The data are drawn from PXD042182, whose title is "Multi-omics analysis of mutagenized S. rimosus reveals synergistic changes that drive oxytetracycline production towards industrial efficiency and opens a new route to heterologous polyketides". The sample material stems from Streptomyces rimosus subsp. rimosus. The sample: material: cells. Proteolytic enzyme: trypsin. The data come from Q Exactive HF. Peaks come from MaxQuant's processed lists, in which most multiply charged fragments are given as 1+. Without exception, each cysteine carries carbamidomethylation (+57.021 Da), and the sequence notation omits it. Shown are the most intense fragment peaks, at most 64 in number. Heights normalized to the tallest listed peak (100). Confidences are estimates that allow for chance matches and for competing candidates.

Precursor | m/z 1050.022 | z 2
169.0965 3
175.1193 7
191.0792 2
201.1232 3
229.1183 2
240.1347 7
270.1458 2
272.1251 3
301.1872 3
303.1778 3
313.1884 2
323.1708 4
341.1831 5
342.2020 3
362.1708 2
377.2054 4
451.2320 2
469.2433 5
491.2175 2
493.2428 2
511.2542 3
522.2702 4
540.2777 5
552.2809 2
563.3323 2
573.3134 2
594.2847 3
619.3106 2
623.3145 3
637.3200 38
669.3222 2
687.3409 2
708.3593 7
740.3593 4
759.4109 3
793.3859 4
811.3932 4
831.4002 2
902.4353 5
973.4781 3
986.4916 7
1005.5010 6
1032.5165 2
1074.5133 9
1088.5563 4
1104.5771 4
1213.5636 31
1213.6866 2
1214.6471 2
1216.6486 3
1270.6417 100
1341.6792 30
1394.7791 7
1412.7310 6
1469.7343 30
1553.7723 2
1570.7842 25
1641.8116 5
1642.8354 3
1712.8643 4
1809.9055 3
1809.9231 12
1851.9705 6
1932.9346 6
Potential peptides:
- TSTPAATGAAPVTAAEEAAQGAR (firm)
Monoisotopic mass: 2098.0291 Da; Explained intensity: 58%; Cleavages seen: 15 of 22; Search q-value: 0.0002; Organism: Streptomyces rimosus; Residues the ladder does not order: T1-T3, P11-V12, A18-Q20, G21-A22
Ions assigned: 169.0965 (PA internal), 175.1193 (y1), 201.1232 (VT internal), 240.1347 (PAA internal), 270.1458 (TPA internal), 272.1251 (b3-H2O), 303.1778 (y3), 341.1831 (TPAA internal), 469.2433 (PAATGA internal), 511.2542 (b6-H2O), 573.3134 (y6), 669.3222 (b8-H2O), 687.3409 (b8), 740.3593 (b9-H2O), 811.3932 (b10-H2O), 831.4002 (y8), 902.4353 (y9), 973.4781 (y10), 1074.5133 (y11), 1270.6417 (y13), 1341.6792 (y14), 1412.7310 (y15), 1469.7343 (y16), 1553.7723 (y17-NH3), 1570.7842 (y17), 1641.8116 (y18), 1712.8643 (y19), 1809.9055 (y20)